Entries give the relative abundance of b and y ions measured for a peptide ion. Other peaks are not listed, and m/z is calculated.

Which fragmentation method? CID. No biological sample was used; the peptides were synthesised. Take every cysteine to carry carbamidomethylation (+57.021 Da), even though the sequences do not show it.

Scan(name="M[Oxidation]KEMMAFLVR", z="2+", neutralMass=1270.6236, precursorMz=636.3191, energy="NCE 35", productMz=[274.187, 276.138, 303.192, 334.134, 369.653, 387.271, 405.180, 434.233, 443.187, 498.754, 499.729, 534.340, 536.221, 549.263, 562.801, 605.377, 667.261, 736.417, 738.298, 867.458, 885.367, 996.501, 998.451, 1097.519, 1124.595], I=[7, 22, 4, 3, 1, 16, 20, 8, 3, 3, 4, 18, 16, 6, 9, 100, 12, 32, 7, 71, 7, 82, 10, 10, 6], ion=["y(2)", "b(2)", "y(5)²⁺", "b(5)²⁺", "b(6)²⁺", "y(3)", "b(3)", "y(7)²⁺", "b(7)²⁺", "y(8)²⁺", "b(8)²⁺", "y(4)", "b(4)", "b(9)²⁺", "y(9)²⁺", "y(5)", "b(5)", "y(6)", "b(6)", "y(7)", "b(7)", "y(8)", "b(8)", "b(9)", "y(9)"])

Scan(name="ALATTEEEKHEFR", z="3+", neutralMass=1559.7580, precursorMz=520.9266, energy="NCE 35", productMz=[175.119, 185.128, 226.119, 256.166, 294.648, 322.187, 357.213, 358.696, 423.217, 451.230, 458.261, 487.245, 552.259, 587.304, 588.289, 602.783, 620.296, 653.307, 688.826, 693.830, 716.346, 716.384, 745.368, 845.389, 845.426, 973.484, 974.469, 1103.512, 1204.559], I=[1, 7, 1, 1, 1, 2, 1, 1, 1, 1, 1, 1, 2, 1, 2, 7, 1, 20, 100, 1, 1, 1, 2, 1, 1, 1, 1, 1, 1], ion=["y(1)", "b(2)", "y(3)²⁺", "b(3)", "y(4)²⁺", "y(2)", "b(4)", "y(5)²⁺", "y(6)²⁺", "y(3)", "b(5)", "b(9)²⁺", "y(8)²⁺", "b(6)", "y(4)", "y(9)²⁺", "b(11)²⁺", "y(10)²⁺", "y(11)²⁺", "b(12)²⁺", "b(7)", "y(5)", "y(12)²⁺", "b(8)", "y(6)", "b(9)", "y(7)", "y(8)", "y(9)"])

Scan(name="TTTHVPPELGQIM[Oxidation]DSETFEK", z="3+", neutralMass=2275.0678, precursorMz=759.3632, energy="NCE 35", productMz=[221.108, 270.642, 276.155, 304.150, 319.169, 327.161, 370.677, 423.224, 428.190, 432.217, 441.209, 488.759, 501.708, 517.269, 524.271, 540.278, 558.250, 581.299, 622.279, 637.841, 650.790, 653.314, 707.332, 711.358, 734.383, 740.346, 768.872, 812.388, 820.380, 855.373, 863.426, 868.906, 876.909, 918.440, 927.433, 976.510, 986.970, 1000.967, 1002.408, 1033.531, 1037.494, 1065.488, 1115.493, 1161.590, 1243.551, 1274.674, 1300.573, 1413.657, 1421.709], I=[1, 1, 5, 1, 1, 1, 1, 10, 3, 5, 5, 11, 6, 11, 14, 24, 35, 46, 18, 48, 27, 11, 27, 32, 3, 26, 3, 8, 15, 29, 24, 58, 13, 15, 16, 24, 5, 24, 100, 12, 6, 30, 29, 23, 4, 4, 5, 1, 1], ion=["b(4)²⁺", "b(5)²⁺", "y(2)", "b(3)", "b(6)²⁺", "y(5)²⁺", "y(6)²⁺", "y(3)", "y(7)²⁺", "b(8)²⁺", "b(4)", "b(9)²⁺", "y(8)²⁺", "b(10)²⁺", "y(4)", "b(5)", "y(9)²⁺", "b(11)²⁺", "y(10)²⁺", "b(12)²⁺", "y(11)²⁺", "y(5)", "y(12)²⁺", "b(13)²⁺", "b(7)", "y(6)", "b(14)²⁺", "b(15)²⁺", "y(14)²⁺", "y(7)", "b(8)", "y(15)²⁺", "b(16)²⁺", "y(16)²⁺", "b(17)²⁺", "b(9)", "y(17)²⁺", "b(18)²⁺", "y(8)", "b(10)", "y(18)²⁺", "b(19)²⁺", "y(9)", "b(11)", "y(10)", "b(12)", "y(11)", "y(12)", "b(13)"])

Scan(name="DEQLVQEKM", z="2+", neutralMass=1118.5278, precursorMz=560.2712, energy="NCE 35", productMz=[150.058, 245.077, 268.131, 278.153, 317.665, 373.135, 374.207, 407.196, 438.236, 486.219, 502.758, 535.254, 585.288, 634.323, 713.346, 747.407, 842.389, 875.466, 970.484, 1004.508], I=[1, 14, 1, 19, 1, 23, 3, 21, 18, 100, 3, 66, 76, 37, 17, 30, 39, 21, 39, 1], ion=["y(1)", "b(2)", "y(4)²⁺", "y(2)", "y(5)²⁺", "b(3)", "y(6)²⁺", "y(3)", "y(7)²⁺", "b(4)", "y(8)²⁺", "y(4)", "b(5)", "y(5)", "b(6)", "y(6)", "b(7)", "y(7)", "b(8)", "y(8)"])

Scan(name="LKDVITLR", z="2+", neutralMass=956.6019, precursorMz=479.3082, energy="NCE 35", productMz=[175.119, 228.644, 242.186, 288.203, 301.205, 357.213, 389.251, 392.252, 422.766, 456.282, 502.335, 569.366, 601.403, 670.413, 716.430, 783.497, 844.525], I=[1, 1, 18, 2, 1, 8, 10, 1, 19, 8, 20, 5, 15, 1, 100, 1, 1], ion=["y(1)", "b(4)²⁺", "b(2)", "y(2)", "y(5)²⁺", "b(3)", "y(3)", "b(7)²⁺", "y(7)²⁺", "b(4)", "y(4)", "b(5)", "y(5)", "b(6)", "y(6)", "b(7)", "y(7)"])

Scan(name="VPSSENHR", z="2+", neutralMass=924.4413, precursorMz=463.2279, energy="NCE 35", productMz=[175.119, 197.128, 278.135, 284.160, 312.178, 321.651, 365.167, 371.193, 376.172, 413.694, 426.221, 500.235, 555.263, 614.278, 642.295, 729.327, 751.337, 826.380], I=[5, 4, 1, 2, 1, 1, 11, 1, 2, 100, 7, 3, 2, 1, 6, 19, 4, 3], ion=["y(1)", "b(2)", "y(4)²⁺", "b(3)", "y(2)", "y(5)²⁺", "y(6)²⁺", "b(4)", "b(7)²⁺", "y(7)²⁺", "y(3)", "b(5)", "y(4)", "b(6)", "y(5)", "y(6)", "b(7)", "y(7)"])

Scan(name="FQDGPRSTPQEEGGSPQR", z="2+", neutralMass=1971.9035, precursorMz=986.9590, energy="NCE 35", productMz=[276.134, 303.178, 391.161, 400.230, 448.183, 487.262, 494.228, 542.755, 544.284, 545.235, 593.278, 601.305, 622.289, 701.337, 714.845, 715.321, 730.348, 763.371, 787.348, 788.369, 791.882, 835.874, 859.390, 889.416, 899.903, 913.425, 987.449, 1084.502, 1114.528, 1185.549, 1243.570, 1272.582, 1372.613, 1428.683, 1429.634, 1486.656, 1525.735, 1573.688, 1670.740, 1697.784, 1798.799], I=[1, 1, 1, 1, 1, 1, 1, 1, 1, 1, 1, 5, 1, 1, 1, 1, 4, 1, 1, 1, 100, 1, 1, 1, 1, 1, 1, 5, 1, 1, 3, 2, 4, 1, 1, 1, 1, 1, 1, 1, 1], ion=["b(2)", "y(2)", "b(3)", "y(3)", "b(4)", "y(4)", "y(9)²⁺", "y(10)²⁺", "y(5)", "b(5)", "y(11)²⁺", "y(6)", "b(11)²⁺", "b(6)", "y(13)²⁺", "b(13)²⁺", "y(7)", "y(14)²⁺", "b(15)²⁺", "b(7)", "y(15)²⁺", "b(16)²⁺", "y(8)", "b(8)", "b(17)²⁺", "y(17)²⁺", "y(9)", "y(10)", "b(10)", "y(11)", "b(11)", "y(12)", "b(12)", "y(13)", "b(13)", "b(14)", "y(14)", "b(15)", "b(16)", "y(16)", "b(17)"])

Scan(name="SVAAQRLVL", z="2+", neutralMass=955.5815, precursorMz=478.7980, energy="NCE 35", productMz=[187.108, 231.170, 258.145, 307.174, 329.182, 344.254, 350.229, 363.716, 385.748, 413.251, 435.282, 457.241, 500.355, 613.342, 628.414, 699.451, 726.426, 770.488, 825.494, 869.557], I=[18, 21, 10, 1, 7, 2, 8, 20, 27, 100, 5, 5, 9, 5, 14, 15, 46, 60, 20, 1], ion=["b(2)", "y(2)", "b(3)", "b(6)²⁺", "b(4)", "y(3)", "y(6)²⁺", "b(7)²⁺", "y(7)²⁺", "b(8)²⁺", "y(8)²⁺", "b(5)", "y(4)", "b(6)", "y(5)", "y(6)", "b(7)", "y(7)", "b(8)", "y(8)"])

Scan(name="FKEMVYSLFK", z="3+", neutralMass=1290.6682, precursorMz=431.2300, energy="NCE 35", productMz=[147.113, 203.110, 204.136, 247.652, 268.630, 276.171, 294.181, 318.165, 329.184, 378.718, 399.696, 405.213, 407.265, 443.212, 444.238, 494.297, 499.754, 508.760, 536.254, 572.807, 573.289, 635.322, 657.361, 756.429, 798.385, 885.417, 887.470, 998.502], I=[3, 1, 1, 6, 3, 3, 14, 44, 75, 6, 30, 2, 19, 3, 1, 70, 2, 2, 21, 3, 2, 45, 100, 5, 4, 1, 1, 1], ion=["y(1)", "b(3)²⁺", "y(3)²⁺", "y(4)²⁺", "b(4)²⁺", "b(2)", "y(2)", "b(5)²⁺", "y(5)²⁺", "y(6)²⁺", "b(6)²⁺", "b(3)", "y(3)", "b(7)²⁺", "y(7)²⁺", "y(4)", "b(8)²⁺", "y(8)²⁺", "b(4)", "y(9)²⁺", "b(9)²⁺", "b(5)", "y(5)", "y(6)", "b(6)", "b(7)", "y(7)", "b(8)"])

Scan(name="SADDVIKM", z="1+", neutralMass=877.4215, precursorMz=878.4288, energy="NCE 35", productMz=[274.103, 278.153, 389.130, 391.237, 488.199, 490.306, 601.283, 605.333, 720.360, 729.378, 791.397], I=[6, 20, 34, 32, 100, 15, 79, 35, 14, 12, 1], ion=["b(3)", "y(2)", "b(4)", "y(3)", "b(5)", "y(4)", "b(6)", "y(5)", "y(6)", "b(7)", "y(7)"])

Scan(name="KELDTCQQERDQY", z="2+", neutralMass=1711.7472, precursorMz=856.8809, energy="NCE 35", productMz=[258.145, 310.140, 371.229, 374.171, 425.167, 438.200, 486.256, 502.229, 566.751, 581.268, 587.304, 614.257, 644.801, 671.770, 702.315, 710.310, 728.312, 747.334, 766.344, 792.833, 838.369, 875.393, 966.428, 1003.451, 1126.458, 1132.494, 1227.506, 1288.595, 1342.533, 1403.622, 1455.617, 1531.681, 1584.659], I=[3, 3, 6, 1, 1, 1, 34, 1, 1, 33, 4, 2, 8, 1, 54, 29, 3, 6, 66, 5, 26, 6, 16, 9, 28, 18, 100, 6, 30, 23, 30, 1, 17], ion=["b(2)", "y(2)", "b(3)", "b(6)²⁺", "y(3)", "b(7)²⁺", "b(4)", "b(8)²⁺", "b(9)²⁺", "y(4)", "b(5)", "y(9)²⁺", "b(10)²⁺", "y(10)²⁺", "b(11)²⁺", "y(5)", "y(11)²⁺", "b(6)", "b(12)²⁺", "y(12)²⁺", "y(6)", "b(7)", "y(7)", "b(8)", "y(8)", "b(9)", "y(9)", "b(10)", "y(10)", "b(11)", "y(11)", "b(12)", "y(12)"])

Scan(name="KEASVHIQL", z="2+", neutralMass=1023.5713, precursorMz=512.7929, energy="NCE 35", productMz=[258.145, 260.160, 305.190, 326.674, 329.182, 373.245, 383.216, 384.224, 416.214, 447.246, 510.303, 515.282, 609.372, 652.341, 696.404, 765.425, 767.441, 893.484, 896.484], I=[3, 10, 1, 7, 2, 7, 8, 1, 2, 100, 1, 1, 2, 22, 4, 41, 16, 1, 24], ion=["b(2)", "y(2)", "y(5)²⁺", "b(6)²⁺", "b(3)", "y(3)", "b(7)²⁺", "y(7)²⁺", "b(4)", "b(8)²⁺", "y(4)", "b(5)", "y(5)", "b(6)", "y(6)", "b(7)", "y(7)", "b(8)", "y(8)"])